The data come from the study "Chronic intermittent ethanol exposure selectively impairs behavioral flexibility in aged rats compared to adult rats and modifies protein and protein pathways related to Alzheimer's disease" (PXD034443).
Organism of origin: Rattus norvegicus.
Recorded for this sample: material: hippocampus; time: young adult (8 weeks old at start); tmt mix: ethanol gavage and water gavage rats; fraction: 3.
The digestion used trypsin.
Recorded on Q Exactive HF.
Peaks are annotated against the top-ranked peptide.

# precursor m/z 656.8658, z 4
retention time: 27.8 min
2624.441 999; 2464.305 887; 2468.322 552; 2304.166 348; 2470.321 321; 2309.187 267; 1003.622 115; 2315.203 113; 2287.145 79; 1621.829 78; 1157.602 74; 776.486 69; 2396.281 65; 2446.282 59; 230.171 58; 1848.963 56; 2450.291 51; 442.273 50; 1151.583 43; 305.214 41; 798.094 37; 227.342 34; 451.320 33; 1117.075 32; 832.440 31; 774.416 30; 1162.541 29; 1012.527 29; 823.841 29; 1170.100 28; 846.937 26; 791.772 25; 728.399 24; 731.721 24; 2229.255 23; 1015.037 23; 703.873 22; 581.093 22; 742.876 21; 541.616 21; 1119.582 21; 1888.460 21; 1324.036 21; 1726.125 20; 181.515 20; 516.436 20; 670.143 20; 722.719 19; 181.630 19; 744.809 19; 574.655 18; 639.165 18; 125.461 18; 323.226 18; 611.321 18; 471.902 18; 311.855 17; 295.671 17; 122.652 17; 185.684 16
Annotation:
* 305.214 = tag ion
* 442.273 = b(1)
* 451.320 = y(1)
* 728.399 = y(13)+++
* 776.486 = y(4)
* 846.937 = b(9)++
* 1003.622 = b(3)
* 1621.829 = b(8)
* 1848.963 = b(10)
* 2624.441 = p
Candidates:
  (tmtpro)-HK(tmtpro)EQC(cam)NSEARPVEK(tmtpro): 90%
Intensity explained: 28%; Backbone bonds with an ion: 6 of 13; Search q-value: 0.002; Observed mass: 2623.434 Da; Order not shown by the fragments: K2-E3, Q4-E8, P11-E13